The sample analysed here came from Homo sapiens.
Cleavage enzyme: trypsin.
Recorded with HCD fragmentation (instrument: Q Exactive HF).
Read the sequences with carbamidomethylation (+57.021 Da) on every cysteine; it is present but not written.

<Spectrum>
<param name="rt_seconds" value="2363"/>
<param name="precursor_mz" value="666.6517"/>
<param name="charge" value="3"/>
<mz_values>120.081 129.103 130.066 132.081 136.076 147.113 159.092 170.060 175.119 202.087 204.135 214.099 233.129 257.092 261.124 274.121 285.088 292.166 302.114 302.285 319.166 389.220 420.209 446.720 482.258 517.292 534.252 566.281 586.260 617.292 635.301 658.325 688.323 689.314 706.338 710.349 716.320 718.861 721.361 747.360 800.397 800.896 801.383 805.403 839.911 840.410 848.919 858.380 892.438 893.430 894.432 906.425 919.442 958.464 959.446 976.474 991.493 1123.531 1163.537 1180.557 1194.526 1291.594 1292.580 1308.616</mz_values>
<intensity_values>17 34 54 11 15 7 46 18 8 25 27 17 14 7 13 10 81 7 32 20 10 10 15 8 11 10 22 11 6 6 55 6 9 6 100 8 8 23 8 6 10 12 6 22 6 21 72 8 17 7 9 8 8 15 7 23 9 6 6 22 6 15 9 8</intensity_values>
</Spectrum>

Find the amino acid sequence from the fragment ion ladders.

Precursor m/z 666.6517 at 3+ works out to 1996.933 Da neutral mass.

In the y series, reading runs from the C-terminus and begins at water plus a proton (19.018):
y1 147.113: +128.095 = K
y2 204.135: +57.022 = G
y3 319.166: +115.031 = D
y4 420.209: +101.043 = T
y5 534.252: +114.043 = N
y6 635.301: +101.049 = T
y7 706.338: +71.037 = A
y8 805.403: +99.065 = V
y9 919.442: +114.039 = N
y10 976.474: +57.032 = G
y11 1123.531: +147.057 = F
y12 1180.557: +57.026 = G
y13 1308.616: +128.059 = Q
The whole peptide (MH+) lies 689.32 above the last y ion, matching a gap, not read here

What the steps support is [689.32]QGFGNVATNTDGK; they leave the rest open.

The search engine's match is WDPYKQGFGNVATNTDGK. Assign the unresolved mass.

689.32 Da is WDPYK, whose residues add up to 689.317.
Its calculated mass is 1996.928 Da, and the precursor gives 1996.933.

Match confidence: confident
Assignments: 147.113 y1, 204.135 y2, 319.166 y3, 420.209 y4, 534.252 y5, 635.301 y6, 706.338 y7, 805.403 y8, 919.442 y9, 976.474 y10, 1123.531 y11, 1180.557 y12, 1308.616 y13, 718.861 y14^2, 800.397 y15^2, 848.919 y16^2, 566.281 y16^3, 906.425 y17^2, 302.114 b2, 840.410 b15^2, 129.103 y1-H2O, 617.292 y6-H2O, 688.323 y7-H2O, 689.314 y7-NH3, 958.464 y10-H2O, 959.446 y10-NH3, 1163.537 y12-NH3, 1291.594 y13-NH3, 710.349 y14-NH3^2, 839.911 y16-H2O^2, 858.380 b7-NH3, 274.121 a2, 233.129 int PY-CO, 261.124 int PY, 292.166 int YK, 389.220 int PYK, 120.081 immonium F, 136.076 immonium Y, 159.092 immonium W, 800.896 y15^2 iso1